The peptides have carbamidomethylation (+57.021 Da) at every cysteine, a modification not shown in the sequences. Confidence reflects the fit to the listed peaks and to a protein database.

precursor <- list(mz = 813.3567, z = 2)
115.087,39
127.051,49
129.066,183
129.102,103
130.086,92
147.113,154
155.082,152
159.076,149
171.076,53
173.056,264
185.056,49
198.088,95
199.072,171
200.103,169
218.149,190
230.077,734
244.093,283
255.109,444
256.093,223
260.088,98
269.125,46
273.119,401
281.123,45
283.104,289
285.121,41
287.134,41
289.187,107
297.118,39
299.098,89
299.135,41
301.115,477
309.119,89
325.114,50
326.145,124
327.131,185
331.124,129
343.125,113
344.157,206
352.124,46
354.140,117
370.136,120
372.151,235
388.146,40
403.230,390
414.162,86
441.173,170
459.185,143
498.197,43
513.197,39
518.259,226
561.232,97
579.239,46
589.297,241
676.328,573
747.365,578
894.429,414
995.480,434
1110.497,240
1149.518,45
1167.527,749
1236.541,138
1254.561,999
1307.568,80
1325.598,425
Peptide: GDGAASGDTFASADNAAK 0.99
Precursor error: +1.4 ppm
Matched intensity: 79%
Cleavages seen: 16 of 17
Neutral mass: 1624.699 Da
What each peak is: 129.066 [internal-GA], 129.102 [y1-H2O], 130.086 [y1-NH3], 147.113 [y1], 159.076 [internal-AS], 173.056 [b2], 200.103 [internal-GAA], 218.149 [y2], 230.077 [b3], 244.093 [internal-DGA], 260.088 [internal-SGD], 273.119 [a4], 283.104 [b4-H2O], 287.134 [internal-GAAS], 289.187 [y3], 301.115 [b4], 331.124 [internal-ASGD], 344.157 [a5], 354.140 [b5-H2O], 372.151 [b5], 388.146 [internal-SADN], 403.230 [y4], 441.173 [b6-H2O], 459.185 [b6], 498.197 [b7-H2O], 518.259 [y5], 589.297 [y6], 676.328 [y7], 747.365 [y8], 894.429 [y9], 995.480 [y10], 1110.497 [y11], 1149.518 [y12-H2O], 1167.527 [y12], 1236.541 [y13-H2O], 1254.561 [y13], 1325.598 [y14]

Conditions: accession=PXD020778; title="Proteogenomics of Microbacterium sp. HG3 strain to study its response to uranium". Derived from Microbacterium sp. Recorded for this sample: strain: HG3. Enzyme: trypsin. Instrument for these spectra: Q Exactive HF.